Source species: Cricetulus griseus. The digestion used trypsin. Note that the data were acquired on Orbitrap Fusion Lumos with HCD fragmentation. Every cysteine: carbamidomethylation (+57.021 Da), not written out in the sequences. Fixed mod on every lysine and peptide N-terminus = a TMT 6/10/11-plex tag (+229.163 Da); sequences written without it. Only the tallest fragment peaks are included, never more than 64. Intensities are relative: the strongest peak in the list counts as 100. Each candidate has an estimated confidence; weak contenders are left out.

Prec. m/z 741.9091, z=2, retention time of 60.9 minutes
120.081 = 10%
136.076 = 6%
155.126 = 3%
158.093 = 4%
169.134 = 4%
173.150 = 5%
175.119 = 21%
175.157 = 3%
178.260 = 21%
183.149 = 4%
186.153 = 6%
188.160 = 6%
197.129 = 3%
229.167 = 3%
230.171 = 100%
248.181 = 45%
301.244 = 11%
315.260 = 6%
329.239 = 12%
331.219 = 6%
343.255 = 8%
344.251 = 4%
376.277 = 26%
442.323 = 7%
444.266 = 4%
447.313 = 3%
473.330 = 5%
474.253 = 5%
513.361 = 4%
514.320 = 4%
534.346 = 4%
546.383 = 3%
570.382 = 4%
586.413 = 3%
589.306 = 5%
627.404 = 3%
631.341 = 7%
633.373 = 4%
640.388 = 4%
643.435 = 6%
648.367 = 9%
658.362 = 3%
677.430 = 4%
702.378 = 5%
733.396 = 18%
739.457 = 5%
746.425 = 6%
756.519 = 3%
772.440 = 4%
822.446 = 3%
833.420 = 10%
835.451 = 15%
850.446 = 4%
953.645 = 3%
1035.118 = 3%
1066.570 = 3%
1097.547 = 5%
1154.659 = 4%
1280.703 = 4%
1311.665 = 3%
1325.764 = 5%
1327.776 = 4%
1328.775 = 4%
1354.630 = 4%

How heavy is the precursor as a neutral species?
Subtract 1.00728 from the m/z and multiply the result by 2: 1481.804 Da.

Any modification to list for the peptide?
No modification to report.

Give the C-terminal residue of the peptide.
Arginine, i.e. R.

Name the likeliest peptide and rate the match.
{"RFDAMPFTLR": "confident"}

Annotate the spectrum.
175.12  y1
633.37  y5
835.45  y7
1097.55  y9
648.37  b3
850.45  b5
474.25  b6(2+)
158.09  y1-NH3
631.34  b3-NH3
702.38  b4-NH3
833.42  b5-NH3
589.31  b8-H2O(2+)
822.45  a5
733.40  precursor-NH3(2+)
120.08  Imm-F
230.17  whole tag

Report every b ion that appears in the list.
b3, b5 and b6.

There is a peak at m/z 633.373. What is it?
Identity of m/z 633.373: y5 - the last 5 residues (PFTLR), charge 1+.

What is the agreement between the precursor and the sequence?
The error is +1.4 ppm, given a calculated m/z of 741.9081.